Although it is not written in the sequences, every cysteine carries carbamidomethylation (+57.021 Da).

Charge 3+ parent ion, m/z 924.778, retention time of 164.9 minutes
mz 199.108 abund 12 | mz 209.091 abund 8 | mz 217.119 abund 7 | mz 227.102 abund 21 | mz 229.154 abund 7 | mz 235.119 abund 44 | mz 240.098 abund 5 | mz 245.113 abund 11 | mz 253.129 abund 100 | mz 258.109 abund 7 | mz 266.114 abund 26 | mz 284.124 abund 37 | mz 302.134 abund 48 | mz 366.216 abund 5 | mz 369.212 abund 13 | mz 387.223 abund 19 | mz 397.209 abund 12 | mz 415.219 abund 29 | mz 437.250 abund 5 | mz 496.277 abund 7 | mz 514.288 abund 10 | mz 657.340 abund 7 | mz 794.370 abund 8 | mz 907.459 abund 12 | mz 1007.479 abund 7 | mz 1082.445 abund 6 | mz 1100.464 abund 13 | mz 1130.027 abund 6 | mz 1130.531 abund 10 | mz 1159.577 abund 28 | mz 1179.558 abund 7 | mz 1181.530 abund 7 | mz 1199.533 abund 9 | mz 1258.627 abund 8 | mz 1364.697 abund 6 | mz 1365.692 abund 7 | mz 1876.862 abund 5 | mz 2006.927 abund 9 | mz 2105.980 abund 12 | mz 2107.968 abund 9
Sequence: (+42.01)-TTGIVMDSGDGVTHTVPIYEGYALPH (very likely, 90%)
Formula: C123H186N30O41S | Bonds covered: 9 of 25 | Order not fixed by the main ion series: T1-T2, M6-V16, P17-E20, G21-Y22, P25-H26
Matched peaks:
a2	217.119
b2-H2O	227.102
y2-H2O	235.119
b2	245.113
y2	253.129
b3-H2O	284.124
b3	302.134
y3	366.216
a4	387.223
b4-H2O	397.209
b4	415.219
y4	437.250
b5-H2O	496.277
b5	514.288
y6	657.340
y21(2+)	1130.027
y21(2+) iso1	1130.531
y10	1159.577
y22(2+)	1179.558

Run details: The analysed material came from Homo sapiens. Sample details: strain: OVISE; material: cultured cells; genotype: ARID1A mutant with tet-inducible wild-type ARID1A; treatment: vehicle (DMSO); time: 96 h; medium: RPMI 1640 with 10% fetal calf serum. The fragments were produced by HCD.